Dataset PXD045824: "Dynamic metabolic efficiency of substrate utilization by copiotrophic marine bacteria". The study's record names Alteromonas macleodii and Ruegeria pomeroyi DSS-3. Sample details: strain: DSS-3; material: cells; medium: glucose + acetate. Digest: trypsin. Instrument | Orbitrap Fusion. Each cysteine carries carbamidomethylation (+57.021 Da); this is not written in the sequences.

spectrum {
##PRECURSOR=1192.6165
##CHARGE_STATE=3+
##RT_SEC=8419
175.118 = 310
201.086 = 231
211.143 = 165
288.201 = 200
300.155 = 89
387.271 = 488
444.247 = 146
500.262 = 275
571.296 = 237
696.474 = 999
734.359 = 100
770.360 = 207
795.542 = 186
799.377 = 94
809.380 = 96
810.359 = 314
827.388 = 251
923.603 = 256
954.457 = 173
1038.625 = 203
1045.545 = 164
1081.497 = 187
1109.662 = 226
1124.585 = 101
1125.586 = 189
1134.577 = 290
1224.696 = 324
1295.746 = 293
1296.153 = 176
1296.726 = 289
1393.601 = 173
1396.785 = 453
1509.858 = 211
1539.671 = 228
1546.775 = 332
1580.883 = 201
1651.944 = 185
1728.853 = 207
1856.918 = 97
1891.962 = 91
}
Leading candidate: NDGIDIAGAPGSAVSAAEAGTVAAITADADQVPIVVIR
Est. probability: 0.90
Molecular formula: C153H255N43O55
Precursor mass error: -5.6 ppm
Explained intensity: 57%
Bonds covered: 14 of 37
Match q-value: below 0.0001
Observed mass: 3574.828 Da
Order not shown by the fragments: N1-A9, P10-V22, T26-A27, P33-V35
Peak annotations:
mz,ion
696.474,y6
387.271,y3
1396.785,y13
1224.696,y11
810.359,b9-17
175.118,y1
923.603,y8
827.388,b9
201.086,AE internal
1109.662,y10
1509.858,y14
1038.625,y9
1580.883,y15
288.201,y2
795.542,y7
1651.944,y16
211.143,PI internal
809.380,b9-18
300.155,DIA internal